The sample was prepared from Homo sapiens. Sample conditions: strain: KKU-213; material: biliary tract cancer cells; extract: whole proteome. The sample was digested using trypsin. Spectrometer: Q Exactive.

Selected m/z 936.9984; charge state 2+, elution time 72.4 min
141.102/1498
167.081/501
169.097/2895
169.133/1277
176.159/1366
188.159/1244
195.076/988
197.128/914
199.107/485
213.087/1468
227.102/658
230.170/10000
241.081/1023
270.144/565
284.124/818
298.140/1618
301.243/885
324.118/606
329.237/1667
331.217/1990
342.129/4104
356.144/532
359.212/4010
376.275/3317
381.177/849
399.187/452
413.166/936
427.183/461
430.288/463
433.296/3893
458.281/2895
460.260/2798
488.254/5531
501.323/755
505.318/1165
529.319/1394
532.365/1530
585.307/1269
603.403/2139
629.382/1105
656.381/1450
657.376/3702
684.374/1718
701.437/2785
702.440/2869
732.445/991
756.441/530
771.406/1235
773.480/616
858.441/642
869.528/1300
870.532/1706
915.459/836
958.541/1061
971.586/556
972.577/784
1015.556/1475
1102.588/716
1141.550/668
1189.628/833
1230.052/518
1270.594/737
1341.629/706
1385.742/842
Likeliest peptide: (tmt)-EEPVSSGPEEAVGK(tmt) (99%)
Modified residues: a TMT 6/10/11-plex tag on the N-terminus and a TMT 6/10/11-plex tag on K14; Chemical formula: C75[13C]8H135N17[15N]2O29; Monoisotopic mass: 1871.9882 Da; Share of listed intensity explained: 52%; Cleavages seen: 12 of 13; Neutral mass: 1871.982 Da
Peaks accounted for: y1 (376.28) | y2 (433.30) | y3 (532.37) | y4 (603.40) | y5 (732.45) | y7 (958.54) | y8 (1015.56) | y9 (1102.59) | y10 (1189.63) | y12 (1385.74) | b1 (359.21) | b2 (488.25) | b3 (585.31) | b4 (684.37) | b5 (771.41) | b6 (858.44) | b7 (915.46) | b9 (1141.55) | b10 (1270.59) | b11 (1341.63) | a1 (331.22) | a2 (460.26) | a4 (656.38) | int(GPE) (284.12) | int(PEE) (356.14) | int(GPEE) (413.17) | int(PEEA) (427.18) | cleaved tag (230.17)